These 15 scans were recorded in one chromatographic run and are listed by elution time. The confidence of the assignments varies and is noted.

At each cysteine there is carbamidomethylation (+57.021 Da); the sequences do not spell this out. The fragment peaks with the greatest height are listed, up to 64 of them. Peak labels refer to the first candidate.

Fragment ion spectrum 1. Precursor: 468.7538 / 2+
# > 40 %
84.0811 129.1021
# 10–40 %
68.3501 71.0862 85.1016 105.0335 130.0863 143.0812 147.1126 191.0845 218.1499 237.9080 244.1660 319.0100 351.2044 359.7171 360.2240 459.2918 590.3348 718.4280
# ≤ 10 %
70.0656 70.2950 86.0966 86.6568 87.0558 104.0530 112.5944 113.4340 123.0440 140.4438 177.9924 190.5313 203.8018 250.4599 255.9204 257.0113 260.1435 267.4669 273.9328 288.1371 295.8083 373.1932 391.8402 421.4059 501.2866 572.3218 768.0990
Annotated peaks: 147.1126 is y1 +K | 218.1499 is y2 +A | 360.2240 is y4 +AA | 459.2918 is y5 +V | 590.3348 is y6 +M | 718.4280 is y7 +K | 359.7171 is y7^2 | 129.1021 is y1-H2O | 130.0863 is y1-NH3 | 351.2044 is y7-NH3^2 | 191.0845 is a2 | 373.1932 is internal MVAA | 84.0811 is Imm-K-NH3 | 104.0530 is Imm-M
Potential peptides:
1. SMKMVAAAK	confident
Elemental formula: C39H73N11O11S2 | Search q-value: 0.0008

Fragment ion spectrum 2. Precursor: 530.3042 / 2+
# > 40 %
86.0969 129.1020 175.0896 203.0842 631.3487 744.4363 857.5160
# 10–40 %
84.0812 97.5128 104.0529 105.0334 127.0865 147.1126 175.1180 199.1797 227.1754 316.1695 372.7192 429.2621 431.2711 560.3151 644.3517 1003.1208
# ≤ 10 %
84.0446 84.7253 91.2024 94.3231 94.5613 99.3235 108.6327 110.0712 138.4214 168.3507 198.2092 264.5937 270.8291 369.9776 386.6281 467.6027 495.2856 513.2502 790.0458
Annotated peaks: 147.1126 is y1 +K | 431.2711 is y3 +RQ | 560.3151 is y4 +E | 631.3487 is y5 +A | 744.4363 is y6 +I | 372.7192 is y6^2 | 857.5160 is y7 +I | 429.2621 is y7^2 | 203.0842 is b2 +AM | 316.1695 is b3 +I | 129.1020 is y1-H2O | 175.0896 is a2 | 199.1797 is internal II-CO | 227.1754 is internal II | 84.0446 is Imm-E-H2O | 84.0812 is Imm-K-NH3 | 86.0969 is Imm-L/I | 104.0529 is Imm-M
Potential peptides:
1. AMIIAERQK	leaning
2. AMILAERQK	doubtful

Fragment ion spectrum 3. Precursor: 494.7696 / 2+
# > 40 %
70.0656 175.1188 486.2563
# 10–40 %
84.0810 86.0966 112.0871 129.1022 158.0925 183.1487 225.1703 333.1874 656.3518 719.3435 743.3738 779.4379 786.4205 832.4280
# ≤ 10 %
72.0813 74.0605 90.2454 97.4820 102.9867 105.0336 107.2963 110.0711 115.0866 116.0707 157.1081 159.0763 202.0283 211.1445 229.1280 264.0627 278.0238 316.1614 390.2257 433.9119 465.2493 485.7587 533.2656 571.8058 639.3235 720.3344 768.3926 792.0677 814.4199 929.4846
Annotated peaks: 175.1188 is y1 +R | 333.1874 is y3 +SA | 533.2656 is y5 +AE | 719.3435 is y6 +W | 832.4280 is y7 +L | 656.3518 is b5 | 743.3738 is b6 +S | 814.4199 is b7 +A | 157.1081 is y1-H2O | 158.0925 is y1-NH3 | 229.1280 is y2-NH3 | 316.1614 is y3-NH3 | 639.3235 is b5-NH3 | 786.4205 is a7 | 485.7587 is parent-H2O^2 | 486.2563 is parent-NH3^2 | 159.0763 is internal SA | 86.0966 is Imm-L/I | 112.0871 is Imm-R-NH3
Potential peptides:
1. RLWAESAR	confident
Elemental formula: C43H69N15O12 | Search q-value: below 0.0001

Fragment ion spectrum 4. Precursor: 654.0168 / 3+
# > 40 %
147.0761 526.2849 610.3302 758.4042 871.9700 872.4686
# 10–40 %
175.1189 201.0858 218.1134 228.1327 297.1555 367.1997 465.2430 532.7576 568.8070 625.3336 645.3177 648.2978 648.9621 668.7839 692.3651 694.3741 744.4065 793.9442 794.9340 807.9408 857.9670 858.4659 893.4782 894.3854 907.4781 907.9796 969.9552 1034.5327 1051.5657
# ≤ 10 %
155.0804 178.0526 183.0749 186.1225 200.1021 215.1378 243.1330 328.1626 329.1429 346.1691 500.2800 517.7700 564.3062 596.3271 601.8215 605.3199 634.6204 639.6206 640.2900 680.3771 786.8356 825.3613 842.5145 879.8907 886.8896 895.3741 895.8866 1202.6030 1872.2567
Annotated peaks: 147.0761 is y1 +Q | 218.1134 is y2 +A | 346.1691 is y3 +Q | 1051.5657 is b9 | 526.2849 is b9^2 | 610.3302 is b11^2 +PA | 694.3741 is b13^2 +PA | 758.4042 is b14^2 +Q | 807.9408 is b15^2 +V | 871.9700 is b16^2 +Q | 907.4781 is b17^2 +A | 200.1021 is y2-H2O | 201.0858 is y2-NH3 | 328.1626 is y3-H2O | 329.1429 is y3-NH3 | 1034.5327 is b9-NH3 | 517.7700 is b9-NH3^2 | 601.8215 is b11-NH3^2 | 228.1327 is internal VQ | 297.1555 is internal PAQ | 465.2430 is internal PAPAQ | 872.4686 is b16^2+i | 907.9796 is b17^2+i
Potential peptides:
1. GLRPREVQDPAPAQVQAQ	fairly confident
Elemental formula: C83H138N28O27 | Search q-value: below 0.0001

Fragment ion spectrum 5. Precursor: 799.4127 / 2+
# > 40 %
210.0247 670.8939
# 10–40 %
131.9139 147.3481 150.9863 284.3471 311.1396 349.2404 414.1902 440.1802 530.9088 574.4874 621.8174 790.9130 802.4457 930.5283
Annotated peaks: 802.4457 is y7 | 930.5283 is y8 +K | 311.1396 is b3 +(pyro)-QQA | 440.1802 is b4 +E | 790.9130 is parent-NH3^2
Potential peptides:
1. (pyro)-QQAEVEKQTSLTPR	fairly confident
Elemental formula: C67H112N20O25 | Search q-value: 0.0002

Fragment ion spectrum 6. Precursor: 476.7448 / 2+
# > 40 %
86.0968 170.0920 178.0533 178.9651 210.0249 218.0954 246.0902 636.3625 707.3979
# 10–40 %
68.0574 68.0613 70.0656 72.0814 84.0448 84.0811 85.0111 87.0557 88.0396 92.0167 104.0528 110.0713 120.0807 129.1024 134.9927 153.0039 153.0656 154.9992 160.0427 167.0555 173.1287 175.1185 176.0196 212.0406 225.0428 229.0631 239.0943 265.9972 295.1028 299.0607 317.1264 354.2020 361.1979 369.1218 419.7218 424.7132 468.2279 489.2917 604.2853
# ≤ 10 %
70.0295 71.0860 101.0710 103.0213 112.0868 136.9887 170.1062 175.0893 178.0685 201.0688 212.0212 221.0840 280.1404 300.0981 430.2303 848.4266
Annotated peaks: 175.1185 is y1 +R | 361.1979 is y2 +W | 489.2917 is y3 +K | 636.3625 is y4 +F | 707.3979 is y5 +A | 354.2020 is y5^2 | 419.7218 is y6^2 +M | 246.0902 is b2 +NM | 317.1264 is b3 +A | 229.0631 is b2-NH3 | 300.0981 is b3-NH3 | 87.0557 is a1 | 218.0954 is a2 | 468.2279 is parent-NH3^2 | 84.0811 is Imm-K-NH3 | 104.0528 is Imm-M | 112.0868 is Imm-R-NH3 | 120.0807 is Imm-F
Potential peptides:
1. NMAFKWR	confident
Elemental formula: C44H65N13O9S | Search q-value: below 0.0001

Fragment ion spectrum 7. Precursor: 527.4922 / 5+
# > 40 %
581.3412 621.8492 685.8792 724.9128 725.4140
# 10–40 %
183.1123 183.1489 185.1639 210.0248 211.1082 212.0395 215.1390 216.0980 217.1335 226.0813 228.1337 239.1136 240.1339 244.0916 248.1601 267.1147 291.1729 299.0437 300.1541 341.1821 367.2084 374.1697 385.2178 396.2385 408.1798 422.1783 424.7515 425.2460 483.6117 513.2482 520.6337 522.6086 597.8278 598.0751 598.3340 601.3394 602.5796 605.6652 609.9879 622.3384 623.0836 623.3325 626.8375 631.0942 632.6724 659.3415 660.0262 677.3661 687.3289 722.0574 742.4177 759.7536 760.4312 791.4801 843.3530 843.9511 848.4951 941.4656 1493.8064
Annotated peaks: 248.1601 is y2 +TK | 385.2178 is y3 +H | 581.3412 is y5 +PV | 291.1729 is y5^2 | 791.4801 is y7 +PL | 396.2385 is y7^2 | 848.4951 is y8 +G | 424.7515 is y8^2 | 724.9128 is y13^2 | 483.6117 is y13^3 | 722.0574 is y19^3 | 759.7536 is y20^3 +I | 228.1337 is b2 +LN | 367.2084 is y3-H2O | 211.1082 is b2-NH3 | 374.1697 is internal PFE | 725.4140 is y13^2+i
Potential peptides:
1. LNEIDKESQKPFEVKGPLPVHTK	fairly confident
Elemental formula: C119H193N31O36 | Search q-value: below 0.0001

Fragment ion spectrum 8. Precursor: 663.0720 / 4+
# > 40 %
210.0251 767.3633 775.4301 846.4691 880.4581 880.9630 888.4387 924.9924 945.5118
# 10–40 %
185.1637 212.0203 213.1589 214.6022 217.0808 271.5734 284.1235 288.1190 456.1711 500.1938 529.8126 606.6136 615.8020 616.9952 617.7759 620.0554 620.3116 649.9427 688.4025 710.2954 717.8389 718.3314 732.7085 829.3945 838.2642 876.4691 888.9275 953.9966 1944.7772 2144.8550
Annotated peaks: 688.4025 is y6 | 775.4301 is y7 +S | 846.4691 is y8 +A | 529.8126 is y10^2 +LV | 880.4581 is y17^2 | 953.9966 is y18^2 +F | 620.0554 is y24^4 | 456.1711 is b5 | 284.1235 is internal PGE | 288.1190 is internal GET | 620.3116 is y24^4+i | 880.9630 is y17^2+i
Potential peptides:
1. DGPGETDAFGNSEGKELVASGENKIK	fairly confident
Elemental formula: C111H177N31O44 | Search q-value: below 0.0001

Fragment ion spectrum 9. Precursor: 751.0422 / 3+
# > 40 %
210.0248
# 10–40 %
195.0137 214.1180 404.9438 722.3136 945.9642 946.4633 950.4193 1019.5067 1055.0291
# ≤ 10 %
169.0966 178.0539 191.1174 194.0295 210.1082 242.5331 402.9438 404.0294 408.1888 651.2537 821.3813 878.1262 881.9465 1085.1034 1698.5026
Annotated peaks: 408.1888 is y3 +CTK | 722.3136 is y6 +AQD | 821.3813 is y7 +V | 950.4193 is y8 +E | 945.9642 is y15^2 | 1019.5067 is y16^2 +F | 1055.0291 is y17^2 +A | 214.1180 is b3 +AAA | 946.4633 is y15^2+i
Potential peptides:
1. AAAFEQLQKWKEVAQDCTK	fairly confident
Elemental formula: C99H155N27O31S | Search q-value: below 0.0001

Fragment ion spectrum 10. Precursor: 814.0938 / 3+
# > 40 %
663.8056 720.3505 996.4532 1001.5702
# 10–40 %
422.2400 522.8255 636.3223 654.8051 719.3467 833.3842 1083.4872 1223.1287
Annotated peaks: 422.2400 is y3 +KFQ | 1001.5702 is y9 | 719.3467 is b6 | 833.3842 is b7 +N | 996.4532 is b8 +Y | 1083.4872 is b9 +S | 663.8056 is b11^2 +KD | 720.3505 is b12^2 +L | 654.8051 is b11-H2O^2
Potential peptides:
1. RSTCTINYSKDLPLAQGIKFQ	fairly confident
Elemental formula: C107H174N30O33S | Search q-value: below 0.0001

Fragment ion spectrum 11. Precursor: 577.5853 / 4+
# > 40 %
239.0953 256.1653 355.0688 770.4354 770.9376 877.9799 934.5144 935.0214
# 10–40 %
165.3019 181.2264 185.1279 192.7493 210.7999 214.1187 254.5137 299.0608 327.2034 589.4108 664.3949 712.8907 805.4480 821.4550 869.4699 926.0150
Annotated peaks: 664.3949 is y10^2 | 770.4354 is y12^2 +PD | 877.9799 is y14^2 +NT | 934.5144 is y15^2 +L | 185.1279 is b2 +IA | 256.1653 is b3 +A | 327.2034 is b4 +A | 869.4699 is y14-NH3^2 | 926.0150 is y15-NH3^2 | 214.1187 is internal AAA | 770.9376 is y12^2+i | 935.0214 is y15^2+i
Potential peptides:
1. IAAAILNTPDLRKQWLQEVK	fairly confident
Elemental formula: C105H175N29O29 | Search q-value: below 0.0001

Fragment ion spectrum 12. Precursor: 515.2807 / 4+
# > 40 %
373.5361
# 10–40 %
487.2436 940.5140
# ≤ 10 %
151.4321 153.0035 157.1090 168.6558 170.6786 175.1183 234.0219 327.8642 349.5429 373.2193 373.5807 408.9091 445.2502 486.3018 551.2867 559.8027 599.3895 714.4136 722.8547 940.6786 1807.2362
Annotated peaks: 175.1183 is y1 +R | 373.2193 is y3 +TP | 486.3018 is y4 +L | 599.3895 is y5 +L | 714.4136 is y6 +D | 940.5140 is y8 +PE | 157.1090 is b2^2 +RR | 559.8027 is b9^2 | 373.5361 is b9^3 | 487.2436 is b12^3 +PED | 445.2502 is b7-NH3^2 | 551.2867 is b9-NH3^2
Potential peptides:
1. RRPGPRWPDPEDLLTPR	fairly confident
Elemental formula: C91H144N30O25 | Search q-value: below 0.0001

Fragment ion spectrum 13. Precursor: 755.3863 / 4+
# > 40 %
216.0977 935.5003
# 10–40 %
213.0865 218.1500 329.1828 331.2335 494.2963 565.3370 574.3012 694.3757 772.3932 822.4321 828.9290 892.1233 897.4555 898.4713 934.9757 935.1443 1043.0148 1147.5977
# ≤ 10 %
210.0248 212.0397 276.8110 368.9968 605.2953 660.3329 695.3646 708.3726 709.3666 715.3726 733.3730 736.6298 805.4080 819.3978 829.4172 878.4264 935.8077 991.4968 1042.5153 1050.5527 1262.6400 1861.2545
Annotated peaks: 218.1500 is y2 +AK | 331.2335 is y3 +I | 494.2963 is y4 +Y | 565.3370 is y5 +A | 694.3757 is y6 +E | 822.4321 is y7 +Q | 1050.5527 is y9 +DL | 1147.5977 is y10 +P | 574.3012 is y10^2 | 897.4555 is y24^3 | 935.1443 is y25^3 +I | 216.0977 is b2 +SQ | 329.1828 is b3 +I | 1042.5153 is b19^2 | 805.4080 is y7-NH3 | 213.0865 is internal PD | 1043.0148 is b19^2+i
Potential peptides:
1. SQIGNTESELKKLAEENPDLQEAYIAK	fairly confident
Elemental formula: C130H212N34O48 | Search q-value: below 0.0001

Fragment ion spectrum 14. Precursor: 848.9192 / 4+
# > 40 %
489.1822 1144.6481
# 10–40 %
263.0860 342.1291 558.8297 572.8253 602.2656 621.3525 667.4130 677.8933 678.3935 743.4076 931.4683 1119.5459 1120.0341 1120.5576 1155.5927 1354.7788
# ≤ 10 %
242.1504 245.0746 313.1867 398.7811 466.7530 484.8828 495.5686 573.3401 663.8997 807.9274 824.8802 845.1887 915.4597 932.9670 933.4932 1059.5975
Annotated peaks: 263.0860 is y2 +DE | 489.1822 is y4 +PE | 602.2656 is y5 +L | 1155.5927 is y10 | 1144.6481 is b10 | 572.8253 is b10^2 | 621.3525 is b11^2 +P | 1354.7788 is b12 +I | 677.8933 is b12^2 | 743.4076 is b13^2 +M | 807.9274 is b14^2 +E | 1119.5459 is b19^2 | 245.0746 is y2-H2O | 242.1504 is internal IQ | 313.1867 is internal PSK | 342.1291 is internal PED | 667.4130 is internal PSKIQL | 678.3935 is b12^2+i
Potential peptides:
1. LVKYREANGLPIMESNCFDPSKIQLPEDE	fairly confident
Elemental formula: C148H234N38O49S2 | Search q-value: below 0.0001

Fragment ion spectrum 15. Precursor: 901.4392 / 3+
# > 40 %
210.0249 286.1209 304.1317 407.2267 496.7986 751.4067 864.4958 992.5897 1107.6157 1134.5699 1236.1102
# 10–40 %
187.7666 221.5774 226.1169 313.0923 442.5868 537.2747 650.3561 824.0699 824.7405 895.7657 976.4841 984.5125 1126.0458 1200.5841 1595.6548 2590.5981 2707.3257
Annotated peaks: 537.2747 is y4 | 650.3561 is y5 +L | 751.4067 is y6 +T | 864.4958 is y7 +L | 992.5897 is y8 +K | 496.7986 is y8^2 | 1107.6157 is y9 +D | 984.5125 is y17^2 | 1134.5699 is y20^2 +DNA | 824.0699 is y22^3 +AM | 304.1317 is b3 +MTA | 1595.6548 is b15 | 1126.0458 is y20-NH3^2 | 286.1209 is b3-H2O | 895.7657 is parent-NH3^3
Potential peptides:
1. MTAMDNASKNASEMIDKLTLTFNR	fairly confident
Elemental formula: C112H188N32O39S3 | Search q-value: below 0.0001

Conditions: Species listed for the study: Homo sapiens and Mus musculus. Proteins were digested with trypsin. Spectrometer: Q Exactive.